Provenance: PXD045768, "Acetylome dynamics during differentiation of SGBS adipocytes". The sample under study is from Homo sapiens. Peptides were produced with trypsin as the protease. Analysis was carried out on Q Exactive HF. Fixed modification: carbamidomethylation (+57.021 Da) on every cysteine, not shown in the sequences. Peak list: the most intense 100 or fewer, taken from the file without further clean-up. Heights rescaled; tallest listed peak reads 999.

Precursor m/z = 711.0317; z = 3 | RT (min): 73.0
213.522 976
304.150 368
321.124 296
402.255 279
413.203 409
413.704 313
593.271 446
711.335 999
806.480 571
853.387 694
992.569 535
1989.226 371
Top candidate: TGYRDPYTGQSVSLFQALK - 60%
Assignments:
b7+	853.387
y7+	806.480
y9+	992.569
b5+	593.271